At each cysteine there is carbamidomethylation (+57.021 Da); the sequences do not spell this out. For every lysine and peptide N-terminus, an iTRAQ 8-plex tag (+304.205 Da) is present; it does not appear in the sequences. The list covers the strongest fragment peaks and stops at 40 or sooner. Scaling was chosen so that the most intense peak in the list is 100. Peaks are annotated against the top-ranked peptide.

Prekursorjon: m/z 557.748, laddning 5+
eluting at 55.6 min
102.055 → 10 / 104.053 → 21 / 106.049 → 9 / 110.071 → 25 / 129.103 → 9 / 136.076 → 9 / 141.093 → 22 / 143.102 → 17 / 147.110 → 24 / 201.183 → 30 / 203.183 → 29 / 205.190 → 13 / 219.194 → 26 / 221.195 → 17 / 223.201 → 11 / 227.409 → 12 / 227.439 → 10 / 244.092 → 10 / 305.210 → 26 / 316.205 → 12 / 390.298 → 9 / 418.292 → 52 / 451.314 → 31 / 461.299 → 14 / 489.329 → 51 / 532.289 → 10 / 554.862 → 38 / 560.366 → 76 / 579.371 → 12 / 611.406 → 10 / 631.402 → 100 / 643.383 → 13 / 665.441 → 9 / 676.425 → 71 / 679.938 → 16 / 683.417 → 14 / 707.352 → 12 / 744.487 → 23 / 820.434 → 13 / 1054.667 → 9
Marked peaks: [(451.314, "y1 +K"), (579.371, "y3 +GA"), (676.425, "y4 +P"), (554.862, "y5++ +K"), (611.406, "y6++ +I"), (679.938, "y7++ +H"), (643.383, "y13+++"), (418.292, "b1 +L"), (489.329, "b2 +A"), (560.366, "b3 +A"), (631.402, "b4 +A"), (744.487, "b5 +I"), (390.298, "a1"), (244.092, "int. DQ"), (110.071, "imm(H)"), (305.210, "intact tag")]
Suggested sequence: LAAAILGGVDQIHIKPGAK [99%]
Chemical formula: C106[13C]21H218N33[15N]3O32
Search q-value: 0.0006
From protein: Fibrillarin (FBL, A0A452FJT7)
Protein positions: 156-174
Residues the ladder does not order: G7-I12, G17-A18

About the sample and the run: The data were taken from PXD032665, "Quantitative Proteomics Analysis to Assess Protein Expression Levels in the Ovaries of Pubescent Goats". Derived from Capra hircus. Experimental condition: strain: Anhui white goat; material: ovary; itraq mix: prepubertal and pubertal ovaries. The peptides come from proteins digested with trypsin. Mass spectrometer used: Q Exactive HF.